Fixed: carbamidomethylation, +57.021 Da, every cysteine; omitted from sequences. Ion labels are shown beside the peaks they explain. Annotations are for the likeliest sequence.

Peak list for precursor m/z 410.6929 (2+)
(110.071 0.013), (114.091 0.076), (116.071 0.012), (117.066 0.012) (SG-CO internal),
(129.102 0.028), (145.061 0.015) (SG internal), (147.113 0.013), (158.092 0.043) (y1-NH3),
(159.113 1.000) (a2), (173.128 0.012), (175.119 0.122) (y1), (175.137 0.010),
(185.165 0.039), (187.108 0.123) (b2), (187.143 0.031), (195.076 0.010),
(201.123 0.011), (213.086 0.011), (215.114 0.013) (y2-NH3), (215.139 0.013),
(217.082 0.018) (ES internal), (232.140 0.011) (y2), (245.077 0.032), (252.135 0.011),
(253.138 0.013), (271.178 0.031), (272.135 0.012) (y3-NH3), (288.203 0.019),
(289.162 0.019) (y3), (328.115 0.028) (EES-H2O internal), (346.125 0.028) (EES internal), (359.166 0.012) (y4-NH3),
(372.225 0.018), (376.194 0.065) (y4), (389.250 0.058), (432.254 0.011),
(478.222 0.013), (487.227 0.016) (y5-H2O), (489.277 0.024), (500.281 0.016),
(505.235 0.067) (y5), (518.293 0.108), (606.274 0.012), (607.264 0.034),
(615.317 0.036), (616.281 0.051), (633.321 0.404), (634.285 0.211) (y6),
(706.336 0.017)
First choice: SVEESGGR, high
Mods: none; Elemental formula: C31H53N11O15; Precursor error: -1.2 ppm; Explained intensity: 60%; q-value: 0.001; Peptide ends: one end was not made by the enzyme

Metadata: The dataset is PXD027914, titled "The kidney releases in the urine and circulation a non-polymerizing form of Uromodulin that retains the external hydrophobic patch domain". Derived from Homo sapiens. Experimental condition: material: urine; method: Orbitrap Exploris 480, FAIMS 3 compensation voltages, 180 min gradient. Digestion enzyme: trypsin. The fragmentation method was HCD.